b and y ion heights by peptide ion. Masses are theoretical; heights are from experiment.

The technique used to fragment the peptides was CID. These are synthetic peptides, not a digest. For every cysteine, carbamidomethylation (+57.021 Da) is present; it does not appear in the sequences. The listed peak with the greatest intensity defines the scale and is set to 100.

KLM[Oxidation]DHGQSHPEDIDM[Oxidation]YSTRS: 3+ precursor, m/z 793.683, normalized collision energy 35
- (242.19 | 1) (b2)
- (262.15 | 1) (y2)
- (307.15 | 1) (y5 2+)
- (321.16 | 2) (b5 2+)
- (363.20 | 3) (y3)
- (389.22 | 2) (b3)
- (413.70 | 3) (b7 2+)
- (438.18 | 2) (y7 2+)
- (450.23 | 9) (y4)
- (457.21 | 3) (b8 2+)
- (494.72 | 5) (y8 2+)
- (504.25 | 30) (b4)
- (525.74 | 38) (b9 2+)
- (552.24 | 13) (y9 2+)
- (613.29 | 24) (y5)
- (638.79 | 42) (b11 2+)
- (641.31 | 7) (b5)
- (665.28 | 50) (y11 2+)
- (696.30 | 50) (b12 2+)
- (698.33 | 8) (b6)
- (733.81 | 10) (y12 2+)
- (752.85 | 100) (b13 2+)
- (760.33 | 51) (y6)
- (777.33 | 15) (y13 2+)
- (810.36 | 39) (b14 2+)
- (826.39 | 15) (b7)
- (841.36 | 2) (y14 2+)
- (869.87 | 20) (y15 2+)
- (875.36 | 22) (y7)
- (883.88 | 4) (b15 2+)
- (913.42 | 14) (b8)
- (965.41 | 7) (b16 2+)
- (988.44 | 27) (y8)
- (995.91 | 28) (y17 2+)
- (1008.92 | 10) (b17 2+)
- (1050.48 | 47) (b9)
- (1059.45 | 3) (b18 2+)
- (1069.43 | 15) (y18 2+)
- (1103.47 | 28) (y9)
- (1125.97 | 29) (y19 2+)
- (1137.50 | 1) (b19 2+)
- (1147.53 | 1) (b10)
- (1232.51 | 7) (y10)
- (1276.57 | 7) (b11)
- (1329.56 | 44) (y11)
- (1391.60 | 1) (b12)
- (1466.62 | 1) (y12)
- (1553.65 | 1) (y13)
- (1619.71 | 1) (b14)
- (1681.71 | 1) (y14)
- (1738.73 | 1) (y15)

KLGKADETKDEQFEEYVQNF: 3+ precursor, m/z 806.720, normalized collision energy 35
- (242.19 | 1) (b2)
- (280.13 | 6) (y2)
- (299.21 | 1) (b3)
- (307.19 | 1) (b6 2+)
- (371.71 | 1) (b7 2+)
- (408.19 | 6) (y3)
- (422.23 | 1) (b8 2+)
- (427.30 | 1) (b4)
- (486.28 | 1) (b9 2+)
- (498.34 | 1) (b5)
- (507.26 | 2) (y4)
- (543.79 | 3) (b10 2+)
- (608.31 | 2) (b11 2+)
- (613.37 | 2) (b6)
- (670.32 | 3) (y5)
- (672.34 | 8) (b12 2+)
- (742.41 | 3) (b7)
- (745.88 | 11) (b13 2+)
- (788.35 | 1) (y12 2+)
- (799.36 | 1) (y6)
- (838.88 | 1) (y13 2+)
- (843.46 | 1) (b8)
- (874.92 | 18) (b15 2+)
- (903.40 | 1) (y14 2+)
- (928.40 | 2) (y7)
- (956.45 | 26) (b16 2+)
- (960.91 | 1) (y15 2+)
- (971.55 | 1) (b9)
- (1005.99 | 85) (b17 2+)
- (1060.48 | 1) (y17 2+)
- (1070.02 | 100) (b18 2+)
- (1075.47 | 2) (y8)
- (1086.58 | 1) (b10)
- (1088.99 | 2) (y18 2+)
- (1127.04 | 21) (b19 2+)
- (1145.53 | 6) (y19 2+)
- (1203.53 | 1) (y9)
- (1215.62 | 1) (b11)
- (1332.57 | 1) (y10)
- (1447.60 | 1) (y11)
- (1619.79 | 1) (b14)
- (1676.74 | 1) (y13)
- (1911.90 | 1) (b16)

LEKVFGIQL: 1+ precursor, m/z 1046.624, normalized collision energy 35
- (371.23 | 2) (b3)
- (373.24 | 1) (y3)
- (430.27 | 1) (y4)
- (470.30 | 8) (b4)
- (577.33 | 14) (y5)
- (617.37 | 19) (b5)
- (674.39 | 12) (b6)
- (676.40 | 5) (y6)
- (787.47 | 100) (b7)
- (804.50 | 21) (y7)
- (915.53 | 53) (b8)
- (933.54 | 6) (y8)

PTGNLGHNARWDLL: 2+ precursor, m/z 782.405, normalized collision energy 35
- (245.19 | 1) (y2)
- (256.13 | 1) (b3)
- (360.21 | 1) (y3)
- (370.17 | 5) (b4)
- (396.19 | 1) (b8 2+)
- (444.24 | 2) (y7 2+)
- (483.26 | 5) (b5)
- (509.76 | 5) (b10 2+)
- (512.77 | 2) (y8 2+)
- (540.28 | 2) (b6)
- (541.28 | 2) (y9 2+)
- (546.29 | 2) (y4)
- (602.80 | 7) (b11 2+)
- (660.32 | 92) (b12 2+)
- (677.34 | 11) (b7)
- (683.35 | 24) (y12 2+)
- (702.39 | 12) (y5)
- (716.86 | 100) (b13 2+)
- (733.88 | 14) (y13 2+)
- (773.43 | 43) (y6)
- (791.38 | 2) (b8)
- (862.42 | 4) (b9)
- (887.47 | 15) (y7)
- (1018.52 | 8) (b10)
- (1024.53 | 12) (y8)
- (1081.55 | 27) (y9)
- (1194.64 | 5) (y10)
- (1204.60 | 1) (b11)
- (1308.68 | 1) (y11)
- (1319.62 | 2) (b12)
- (1365.70 | 2) (y12)
- (1432.71 | 1) (b13)
- (1466.75 | 1) (y13)

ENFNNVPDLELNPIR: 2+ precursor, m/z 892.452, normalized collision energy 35
- (288.20 | 1) (y2)
- (385.26 | 8) (y3)
- (391.16 | 1) (b3)
- (485.27 | 1) (y8 2+)
- (499.30 | 5) (y4)
- (505.20 | 1) (b4)
- (583.33 | 1) (y10 2+)
- (612.38 | 5) (y5)
- (619.25 | 1) (b5)
- (640.35 | 1) (y11 2+)
- (697.38 | 1) (y12 2+)
- (718.32 | 17) (b6)
- (741.43 | 7) (y6)
- (770.91 | 2) (y13 2+)
- (815.37 | 1) (b7)
- (854.51 | 2) (y7)
- (930.40 | 1) (b8)
- (969.54 | 1) (y8)
- (1043.48 | 2) (b9)
- (1066.59 | 100) (y9)
- (1165.66 | 7) (y10)
- (1172.52 | 1) (b10)
- (1279.70 | 3) (y11)
- (1285.61 | 2) (b11)
- (1393.74 | 2) (y12)
- (1399.65 | 4) (b12)
- (1496.70 | 1) (b13)
- (1540.81 | 1) (y13)
- (1609.79 | 1) (b14)

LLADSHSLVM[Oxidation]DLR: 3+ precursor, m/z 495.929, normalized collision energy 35
- (175.12 | 1) (y1)
- (202.12 | 1) (y3 2+)
- (227.18 | 11) (b2)
- (275.64 | 1) (y4 2+)
- (288.20 | 7) (y2)
- (298.21 | 1) (b3)
- (319.17 | 1) (b6 2+)
- (325.17 | 2) (y5 2+)
- (403.23 | 1) (y3)
- (413.24 | 2) (b4)
- (419.23 | 3) (b8 2+)
- (425.23 | 1) (y7 2+)
- (468.76 | 4) (b9 2+)
- (500.27 | 1) (b5)
- (537.27 | 4) (y9 2+)
- (550.27 | 2) (y4)
- (594.79 | 4) (y10 2+)
- (599.79 | 11) (b11 2+)
- (630.31 | 100) (y11 2+)
- (637.33 | 1) (b6)
- (649.33 | 4) (y5)
- (656.33 | 1) (b12 2+)
- (686.85 | 8) (y12 2+)
- (724.36 | 1) (b7)
- (762.42 | 1) (y6)
- (837.45 | 1) (b8)
- (849.45 | 1) (y7)
- (936.51 | 1) (b9)

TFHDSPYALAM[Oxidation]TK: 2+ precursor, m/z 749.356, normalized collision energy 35
- (248.16 | 1) (y2)
- (249.12 | 1) (b2)
- (325.68 | 1) (y6 2+)
- (343.15 | 1) (b6 2+)
- (386.18 | 8) (b3)
- (395.20 | 2) (y3)
- (407.21 | 1) (y7 2+)
- (460.20 | 1) (b8 2+)
- (466.23 | 7) (y4)
- (499.25 | 1) (y9 2+)
- (501.21 | 11) (b4)
- (516.74 | 1) (b9 2+)
- (552.26 | 1) (b10 2+)
- (579.32 | 6) (y5)
- (588.24 | 11) (b5)
- (625.30 | 100) (y11 2+)
- (650.35 | 5) (y6)
- (676.30 | 1) (b12 2+)
- (685.29 | 8) (b6)
- (698.83 | 5) (y12 2+)
- (813.42 | 1) (y7)
- (848.36 | 2) (b7)
- (910.47 | 26) (y8)
- (919.39 | 5) (b8)
- (997.50 | 21) (y9)
- (1032.48 | 7) (b9)
- (1103.52 | 4) (b10)
- (1112.53 | 22) (y10)
- (1249.59 | 3) (y11)
- (1250.55 | 4) (b11)
- (1351.60 | 1) (b12)
- (1396.66 | 1) (y12)

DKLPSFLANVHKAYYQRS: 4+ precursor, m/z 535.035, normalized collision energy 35
- (179.11 | 1) (b3 2+)
- (195.61 | 1) (y3 2+)
- (244.13 | 6) (b2)
- (262.15 | 1) (y2)
- (271.15 | 1) (b5 2+)
- (277.14 | 1) (y4 2+)
- (305.83 | 1) (y7 3+)
- (344.69 | 1) (b6 2+)
- (351.51 | 1) (y8 3+)
- (357.21 | 12) (b3)
- (384.54 | 2) (y9 3+)
- (390.21 | 3) (y3)
- (394.19 | 1) (y6 2+)
- (401.23 | 5) (b7 2+)
- (408.22 | 1) (b11 3+)
- (422.55 | 9) (y10 3+)
- (436.75 | 5) (b8 2+)
- (446.23 | 22) (y11 3+)
- (454.27 | 1) (b4)
- (458.24 | 5) (y7 2+)
- (474.60 | 5) (b13 3+)
- (493.77 | 4) (b9 2+)
- (526.77 | 26) (y8 2+)
- (528.96 | 1) (b14 3+)
- (541.30 | 3) (b5)
- (543.30 | 2) (b10 2+)
- (553.27 | 8) (y4)
- (561.96 | 3) (y14 3+)
- (576.30 | 14) (y9 2+)
- (583.31 | 1) (b15 3+)
- (611.83 | 3) (b11 2+)
- (626.00 | 6) (b16 3+)
- (633.32 | 74) (y10 2+)
- (668.84 | 100) (y11 2+)
- (674.70 | 2) (y17 3+)
- (675.88 | 2) (b12 2+)
- (678.03 | 2) (b17 3+)
- (688.37 | 29) (b6)
- (711.40 | 1) (b13 2+)
- (716.34 | 9) (y5)
- (725.38 | 29) (y12 2+)
- (787.37 | 7) (y6)
- (792.93 | 1) (b14 2+)
- (798.92 | 11) (y13 2+)
- (801.45 | 8) (b7)
- (842.43 | 8) (y14 2+)
- (872.49 | 2) (b8)
- (874.46 | 1) (b15 2+)
- (890.96 | 1) (y15 2+)
- (915.47 | 2) (y7)
- (938.49 | 1) (b16 2+)
- (947.50 | 1) (y16 2+)
- (986.53 | 2) (b9)
- (1016.54 | 1) (b17 2+)
- (1052.53 | 1) (y8)
- (1085.60 | 1) (b10)
- (1151.60 | 1) (y9)
- (1222.66 | 1) (b11)
- (1336.68 | 1) (y11)

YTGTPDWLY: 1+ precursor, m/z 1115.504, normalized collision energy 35
- (423.19 | 4) (b4)
- (481.24 | 3) (y3)
- (520.24 | 1) (b5)
- (596.27 | 1) (y4)
- (635.27 | 9) (b6)
- (693.32 | 100) (y5)
- (794.37 | 7) (y6)
- (821.35 | 24) (b7)
- (851.39 | 9) (y7)
- (934.43 | 58) (b8)
- (952.44 | 3) (y8)

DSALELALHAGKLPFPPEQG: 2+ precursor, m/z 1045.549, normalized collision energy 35
- (333.14 | 1) (y3)
- (387.19 | 1) (b4)
- (430.19 | 6) (y4)
- (511.27 | 1) (b10 2+)
- (516.23 | 2) (b5)
- (527.25 | 100) (y5)
- (535.29 | 1) (y10 2+)
- (629.31 | 3) (b6)
- (639.34 | 1) (y12 2+)
- (660.37 | 1) (b13 2+)
- (674.31 | 3) (y6)
- (695.88 | 1) (y13 2+)
- (700.35 | 11) (b7)
- (708.90 | 1) (b14 2+)
- (731.40 | 1) (y14 2+)
- (771.37 | 30) (y7)
- (782.43 | 2) (b15 2+)
- (787.94 | 4) (y15 2+)
- (813.44 | 8) (b8)
- (830.96 | 3) (b16 2+)
- (852.46 | 2) (y16 2+)
- (879.48 | 2) (b17 2+)
- (884.45 | 24) (y8)
- (909.00 | 3) (y17 2+)
- (944.00 | 9) (b18 2+)
- (944.52 | 7) (y18 2+)
- (950.49 | 25) (b9)
- (988.04 | 10) (y19 2+)
- (1008.03 | 16) (b19 2+)
- (1012.55 | 10) (y9)
- (1021.53 | 30) (b10)
- (1069.57 | 30) (y10)
- (1078.55 | 10) (b11)
- (1140.60 | 29) (y11)
- (1206.65 | 23) (b12)
- (1277.66 | 39) (y12)
- (1319.73 | 18) (b13)
- (1390.75 | 14) (y13)
- (1416.78 | 2) (b14)
- (1461.78 | 8) (y14)
- (1563.85 | 80) (b15)
- (1574.87 | 3) (y15)
- (1660.91 | 3) (b16)
- (1703.91 | 2) (y16)
- (1757.96 | 1) (b17)
- (1817.00 | 1) (y17)
- (1887.00 | 1) (b18)
- (1888.03 | 1) (y18)

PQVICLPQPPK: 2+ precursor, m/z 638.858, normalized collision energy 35
- (226.12 | 43) (b2)
- (244.17 | 10) (y2)
- (325.19 | 42) (b3)
- (340.21 | 1) (y6 2+)
- (341.22 | 62) (y3)
- (420.23 | 1) (y7 2+)
- (438.27 | 22) (b4)
- (469.28 | 2) (y4)
- (526.30 | 1) (y9 2+)
- (566.33 | 48) (y5)
- (590.33 | 6) (y10 2+)
- (598.30 | 15) (b5)
- (679.41 | 19) (y6)
- (711.39 | 34) (b6)
- (808.44 | 3) (b7)
- (839.44 | 72) (y7)
- (936.50 | 65) (b8)
- (952.53 | 87) (y8)
- (1033.55 | 4) (b9)
- (1051.60 | 100) (y9)
- (1130.60 | 2) (b10)
- (1179.66 | 2) (y10)